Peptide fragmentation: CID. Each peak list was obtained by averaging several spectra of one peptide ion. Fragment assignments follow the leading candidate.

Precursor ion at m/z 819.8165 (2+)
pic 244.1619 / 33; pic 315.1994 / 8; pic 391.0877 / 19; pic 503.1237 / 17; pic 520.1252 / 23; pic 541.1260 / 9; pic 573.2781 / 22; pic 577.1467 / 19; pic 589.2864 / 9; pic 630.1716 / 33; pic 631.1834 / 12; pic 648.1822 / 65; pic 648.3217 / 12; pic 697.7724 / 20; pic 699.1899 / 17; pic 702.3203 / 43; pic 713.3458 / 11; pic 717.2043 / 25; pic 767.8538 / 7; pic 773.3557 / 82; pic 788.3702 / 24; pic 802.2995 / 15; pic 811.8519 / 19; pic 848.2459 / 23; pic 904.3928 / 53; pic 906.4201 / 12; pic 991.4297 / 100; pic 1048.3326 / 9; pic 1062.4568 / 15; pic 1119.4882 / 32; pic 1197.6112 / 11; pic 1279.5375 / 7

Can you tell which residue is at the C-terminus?
Lysine (K).

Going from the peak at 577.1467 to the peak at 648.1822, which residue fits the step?
The spacing of 71.0355 matches alanine (A), whose residue mass is 71.0371.

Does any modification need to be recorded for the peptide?
Yes, it bears carbamidomethylation on C4.

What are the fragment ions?
244.1619 y2 +PK, 315.1994 y3 +A, 573.2781 y5 +EE, 702.3203 y6 +E, 773.3557 y7 +A, 904.3928 y8 +M, 991.4297 y9 +S, 1062.4568 y10 +A, 1119.4882 y11 +G, 697.7724 y13²⁺ +DC[+57.0215], 520.1252 b4, 577.1467 b5 +G, 648.1822 b6 +A, 630.1716 b6-H2O, 717.2043 b7-H2O, 848.2459 b8-H2O, 391.0877 internal DDC[+57.0215], 631.1834 b6-H2O iso1

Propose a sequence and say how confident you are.
1. EDDC[+57.0215]GASMAEEEAPK (confidence 0.99)

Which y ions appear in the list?
y2, y3, y5, y6, y7, y8, y9, y10, y11 and y13.

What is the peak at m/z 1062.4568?
What appears at m/z 1062.4568 is y10, namely the last 10 residues (ASMAEEEAPK), charge 1+.